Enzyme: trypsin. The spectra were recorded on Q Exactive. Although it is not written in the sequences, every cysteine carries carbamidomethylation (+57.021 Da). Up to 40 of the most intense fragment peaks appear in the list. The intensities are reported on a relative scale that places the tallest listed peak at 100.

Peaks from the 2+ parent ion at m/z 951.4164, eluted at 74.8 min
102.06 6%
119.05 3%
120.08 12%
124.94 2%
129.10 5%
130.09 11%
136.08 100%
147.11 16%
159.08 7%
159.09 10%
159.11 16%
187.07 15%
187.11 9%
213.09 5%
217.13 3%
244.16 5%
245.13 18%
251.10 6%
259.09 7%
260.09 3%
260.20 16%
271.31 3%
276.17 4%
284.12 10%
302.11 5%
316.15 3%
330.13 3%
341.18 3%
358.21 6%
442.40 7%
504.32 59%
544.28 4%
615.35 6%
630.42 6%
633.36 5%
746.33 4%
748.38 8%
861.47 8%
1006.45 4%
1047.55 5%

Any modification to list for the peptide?
None to report.

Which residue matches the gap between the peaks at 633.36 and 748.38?
Gap: 115.02 | Match: aspartate (D) | Residue mass: 115.03

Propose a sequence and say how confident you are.
1. GEYSDGMDWIDEPFIK (secure, 99%)

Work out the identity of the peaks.
136.08 immonium Y | 504.32 y4 | 245.13 int. PF | 147.11 y1 | 260.20 y2 | 187.07 b2 | 120.08 immonium F | 130.09 y1-NH3 | 159.09 immonium W | 748.38 y6 | 861.47 y7 | 159.08 a2 | 251.10 int. YS | 358.21 int. PFI | 102.06 immonium E | 615.35 y5-H2O | 633.36 y5 | 302.11 int. DW | 129.10 y1-H2O | 1047.55 y8 | 217.13 int. PF-CO | 260.09 int. SDG

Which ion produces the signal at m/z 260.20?
m/z 260.20 is assigned as y2, that is, the last 2 residues (IK), charge 1+.